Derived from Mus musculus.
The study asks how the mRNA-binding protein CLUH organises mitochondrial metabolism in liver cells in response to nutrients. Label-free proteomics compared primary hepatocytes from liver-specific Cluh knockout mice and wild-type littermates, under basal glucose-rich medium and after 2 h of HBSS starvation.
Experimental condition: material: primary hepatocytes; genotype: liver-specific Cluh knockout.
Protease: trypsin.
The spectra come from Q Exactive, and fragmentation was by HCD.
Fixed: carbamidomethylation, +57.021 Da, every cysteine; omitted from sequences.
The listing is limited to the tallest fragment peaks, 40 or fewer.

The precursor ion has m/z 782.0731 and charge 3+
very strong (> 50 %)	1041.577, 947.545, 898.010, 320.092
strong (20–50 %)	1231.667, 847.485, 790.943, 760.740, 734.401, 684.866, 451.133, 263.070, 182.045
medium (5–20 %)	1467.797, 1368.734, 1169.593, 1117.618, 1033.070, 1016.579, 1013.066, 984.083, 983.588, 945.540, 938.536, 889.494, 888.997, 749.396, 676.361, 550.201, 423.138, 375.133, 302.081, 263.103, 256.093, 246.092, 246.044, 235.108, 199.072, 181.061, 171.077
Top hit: DM[Oxidation]GMVTILVHNTASALRELEK
Estimated probability: 99%
Competing matches: n/a
Error: +2.1 ppm; Matched intensity: 81%; Species: Mus musculus; Neutral mass: 2343.197 Da
Matched peaks: b2-CH4SO at 199.072, b3-CH4SO at 256.093, b2 at 263.070, b3-H2O at 302.081, b3 at 320.092, a4 at 423.138, b4 at 451.133, b5 at 550.201, y12^2+ at 684.866, y13^2+ at 734.401, precursor-CH4SO^3+ at 760.740, y14^2+ at 790.943, y15^2+ at 847.485, y16-H2O^2+ at 888.997, y16-NH3^2+ at 889.494, y16^2+ at 898.010, y17-H2O^2+ at 938.536, y8 at 945.540, y17^2+ at 947.545, y18^2+ at 1013.066, y9 at 1016.579, y19-NH3^2+ at 1033.070, y19^2+ at 1041.577, y10 at 1117.618, y11 at 1231.667, y12 at 1368.734, y13 at 1467.797